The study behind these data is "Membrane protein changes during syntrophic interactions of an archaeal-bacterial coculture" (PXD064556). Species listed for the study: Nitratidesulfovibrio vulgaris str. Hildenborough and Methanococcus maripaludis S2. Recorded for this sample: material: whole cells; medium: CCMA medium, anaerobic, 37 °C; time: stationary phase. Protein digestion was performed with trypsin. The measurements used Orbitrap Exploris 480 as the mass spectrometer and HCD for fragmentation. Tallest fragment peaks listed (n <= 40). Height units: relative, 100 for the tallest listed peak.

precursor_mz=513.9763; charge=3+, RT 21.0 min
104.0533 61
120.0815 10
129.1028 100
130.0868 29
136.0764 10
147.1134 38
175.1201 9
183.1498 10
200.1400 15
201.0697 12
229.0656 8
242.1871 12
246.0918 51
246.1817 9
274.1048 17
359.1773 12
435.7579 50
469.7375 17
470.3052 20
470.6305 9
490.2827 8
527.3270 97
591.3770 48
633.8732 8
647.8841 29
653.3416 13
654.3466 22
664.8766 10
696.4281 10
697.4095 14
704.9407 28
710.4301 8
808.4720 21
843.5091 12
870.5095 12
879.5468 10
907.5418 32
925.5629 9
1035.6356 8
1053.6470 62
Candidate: MNLKPLNDRVLVK
Chance of being right: 0.99
Mods: none
Chemical formula: C68H122N20O18S
Monoisotopic mass: 1538.8967 Da
Precursor error: +6.7 ppm
Backbone bonds with an ion: 7 of 12
Species: Nitratidesulfovibrio vulgaris
Precursor neutral mass: 1538.907 Da
Stretches of unproven order: P5-L6, N7-L11
Assigned peaks: [(147.1134, "y1"), (246.1817, "y2"), (843.5091, "y7"), (1053.6470, "y9"), (527.3270, "y9++"), (591.3770, "y10++"), (704.9407, "y12++"), (246.0918, "b2"), (359.1773, "b3"), (697.4095, "b6"), (129.1028, "y1-H2O"), (130.0868, "y1-NH3"), (1035.6356, "y9-H2O"), (696.4281, "y12-NH3++"), (229.0656, "b2-NH3"), (242.1871, "int(LK)"), (104.0533, "Imm-M")]